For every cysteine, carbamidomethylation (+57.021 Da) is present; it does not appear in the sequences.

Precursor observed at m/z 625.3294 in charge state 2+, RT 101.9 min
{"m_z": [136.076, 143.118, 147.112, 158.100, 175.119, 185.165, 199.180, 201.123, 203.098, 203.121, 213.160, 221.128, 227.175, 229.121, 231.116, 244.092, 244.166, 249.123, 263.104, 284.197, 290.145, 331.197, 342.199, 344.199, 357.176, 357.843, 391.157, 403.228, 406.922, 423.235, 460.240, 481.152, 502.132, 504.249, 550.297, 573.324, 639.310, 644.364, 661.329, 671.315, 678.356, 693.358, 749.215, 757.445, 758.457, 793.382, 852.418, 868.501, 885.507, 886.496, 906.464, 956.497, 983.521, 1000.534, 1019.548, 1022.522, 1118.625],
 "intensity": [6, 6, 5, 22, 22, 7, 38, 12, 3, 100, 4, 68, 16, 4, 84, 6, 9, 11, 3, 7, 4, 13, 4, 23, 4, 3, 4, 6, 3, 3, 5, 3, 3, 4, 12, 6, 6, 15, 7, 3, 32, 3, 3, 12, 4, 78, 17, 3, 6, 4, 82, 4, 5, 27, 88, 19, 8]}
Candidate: MVIIDQFIDR
Certainty: 0.99
Mods: none
Formula: C56H92N14O16S
Calculated monoisotopic mass: 1248.6536 Da
Precursor mass error: -7.5 ppm
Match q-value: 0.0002
Peptide ends: one end was not made by the enzyme
Order not shown by the fragments: none
Ion assignments: 203.121 [a2], 1019.548 [y8], 231.116 [b2], 906.464 [y7], 793.382 [y6], 199.180 [internal II-CO], 678.356 [y5], 344.199 [b3], 175.119 [y1], 227.175 [internal II], 550.297 [y4], 1118.625 [y9], 661.329 [y5-NH3], 185.165 [internal VI-CO], 403.228 [y3], 244.092 [internal DQ], 213.160 [internal VI], 290.145 [y2], 342.199 [internal IID], 357.176 [internal IDQ]

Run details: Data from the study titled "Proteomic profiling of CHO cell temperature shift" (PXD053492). Species: Cricetulus griseus. Experimental condition: strain: CHO-K1 (monoclonal antibody producing); material: cells; medium: SFM-II; treatment: temperature shift to 31 °C. Digest: trypsin. Fragmentation: HCD; instrument: Orbitrap Eclipse.